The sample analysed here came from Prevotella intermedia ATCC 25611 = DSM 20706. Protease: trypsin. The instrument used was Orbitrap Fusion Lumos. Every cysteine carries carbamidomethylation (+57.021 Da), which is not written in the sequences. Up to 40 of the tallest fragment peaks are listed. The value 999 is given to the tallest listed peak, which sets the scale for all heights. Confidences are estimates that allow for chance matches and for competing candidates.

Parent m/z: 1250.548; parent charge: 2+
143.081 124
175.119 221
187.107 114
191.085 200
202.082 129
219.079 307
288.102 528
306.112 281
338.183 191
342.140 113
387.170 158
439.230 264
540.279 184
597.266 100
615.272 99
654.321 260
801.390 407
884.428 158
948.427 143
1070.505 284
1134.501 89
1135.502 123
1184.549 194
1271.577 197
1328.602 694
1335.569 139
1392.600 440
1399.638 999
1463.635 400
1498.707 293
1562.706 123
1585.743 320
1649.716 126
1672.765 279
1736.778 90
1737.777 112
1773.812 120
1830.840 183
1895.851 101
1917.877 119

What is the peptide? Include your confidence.
  SMSVNSGTSSVAGSNWM[Oxidation]FNTTYR (prob. 99%)

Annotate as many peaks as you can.
y1 +R 175.119
y2 +Y 338.183
y3 +T 439.230
y4 +T 540.279
y5 +N 654.321
y6 +F 801.390
y7 +M[Oxidation] 948.427
y8 +W 1134.501
y10 +SN 1335.569
y11 +G 1392.600
y12 +A 1463.635
y13 +V 1562.706
y15 +SS 1736.778
b2 +SM 219.079
b3 +S 306.112
y7-CH4SO 884.428
y8-CH4SO 1070.505
y9-CH4SO 1184.549
y10-CH4SO 1271.577
y11-CH4SO 1328.602
y12-CH4SO 1399.638
y13-CH4SO 1498.707
y14-CH4SO 1585.743
y15-CH4SO 1672.765
y16-CH4SO 1773.812
y17-CH4SO 1830.840
y18-CH4SO 1917.877
b3-H2O 288.102
b4-H2O 387.170
a2 191.085
int. SV 187.107
int. NS 202.082
y8 M+1 1135.502
y15 M+1 1737.777

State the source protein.
Cell envelope biogenesis protein OmpA (CTM62_09110, A0A2D3L8F9), residues 828 to 850 (other genes whose proteins hold it: 11).